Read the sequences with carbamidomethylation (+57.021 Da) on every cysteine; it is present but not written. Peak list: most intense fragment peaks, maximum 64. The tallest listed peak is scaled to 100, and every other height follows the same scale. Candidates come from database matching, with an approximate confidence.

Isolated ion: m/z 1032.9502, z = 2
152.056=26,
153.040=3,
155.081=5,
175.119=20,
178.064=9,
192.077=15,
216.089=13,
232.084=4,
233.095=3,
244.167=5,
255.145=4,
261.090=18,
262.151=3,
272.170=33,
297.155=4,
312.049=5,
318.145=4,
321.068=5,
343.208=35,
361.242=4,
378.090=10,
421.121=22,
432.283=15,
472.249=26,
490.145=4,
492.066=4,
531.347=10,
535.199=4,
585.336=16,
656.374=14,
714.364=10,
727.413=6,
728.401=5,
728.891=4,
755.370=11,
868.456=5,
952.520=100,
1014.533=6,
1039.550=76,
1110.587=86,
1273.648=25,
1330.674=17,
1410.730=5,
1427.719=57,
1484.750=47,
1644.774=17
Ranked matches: {"MECCGPGYASPQAAIEAPR": "99%"}
PTMs: only the fixed ones; Molecular formula: C85H133N25O29S3; Precursor error: -0.2 ppm; Cleavages seen: 16 of 18; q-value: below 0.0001; Source protein: Selenium-binding protein, putative (SPO2378, Q5LQV6); Location: 1-19; Species: Ruegeria pomeroyi; Residues whose order the peaks leave open: M1-E2, P11-Q12
Fragment assignments: 952.520 y9 | 1110.587 y11 | 1039.550 y10 | 1427.719 y14 | 1484.750 y15 | 343.208 y3 | 272.170 y2 | 472.249 y4 | 1273.648 y12 | 421.121 b3 | 175.119 y1 | 261.090 b2 | 1330.674 y13 | 1644.774 y16 | 585.336 y5 | 656.374 y6 | 378.090 CCG internal | 714.364 y14(2+) | 727.413 y7 | 321.068 CC internal | 155.081 GP internal | 318.145 PGY internal | 255.145 y2-NH3 | 297.155 PQA internal | 233.095 a2

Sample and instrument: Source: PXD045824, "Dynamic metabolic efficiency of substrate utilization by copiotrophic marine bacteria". The study covers Alteromonas macleodii and Ruegeria pomeroyi DSS-3. Sample details: strain: DSS-3; material: cells; medium: glucose + acetate. The peptides result from digestion with trypsin. The instrument was Orbitrap Fusion.